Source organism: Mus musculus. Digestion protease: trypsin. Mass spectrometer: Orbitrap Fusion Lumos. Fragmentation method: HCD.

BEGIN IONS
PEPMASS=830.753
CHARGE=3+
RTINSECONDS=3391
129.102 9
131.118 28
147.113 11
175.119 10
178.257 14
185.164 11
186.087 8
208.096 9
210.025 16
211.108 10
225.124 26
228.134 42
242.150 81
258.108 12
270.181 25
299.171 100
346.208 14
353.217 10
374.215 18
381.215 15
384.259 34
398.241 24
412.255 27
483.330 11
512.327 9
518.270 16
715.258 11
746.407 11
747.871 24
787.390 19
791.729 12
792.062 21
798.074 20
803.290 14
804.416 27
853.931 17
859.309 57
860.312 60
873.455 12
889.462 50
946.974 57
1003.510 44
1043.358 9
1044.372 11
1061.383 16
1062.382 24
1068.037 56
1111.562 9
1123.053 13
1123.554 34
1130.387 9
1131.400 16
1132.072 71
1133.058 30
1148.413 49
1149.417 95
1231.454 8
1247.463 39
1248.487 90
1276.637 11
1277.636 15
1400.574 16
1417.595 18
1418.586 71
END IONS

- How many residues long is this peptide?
  Number of residues: 22.

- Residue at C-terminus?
  R = arginine.

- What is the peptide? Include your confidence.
  VQQEIDAVIGQVRHPEMADQAR, secure, 99%

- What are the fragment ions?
  y1	175.119
y3	374.215
y13(2+)	747.871
y14(2+)	804.416
y15(2+)	853.931
y16(2+)	889.462
y17(2+)	946.974
y18(2+)	1003.510
y19(2+)	1068.037
y20(2+)	1132.072
b2	228.134
b20(2+)	1123.053
y20-17(2+)	1123.554
b2-17	211.108
int(VIG)	270.181
int(IGQ)	299.171
int(VIGQ)	398.241

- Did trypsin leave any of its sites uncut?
  Cleavage was missed after R13, for a total of 1.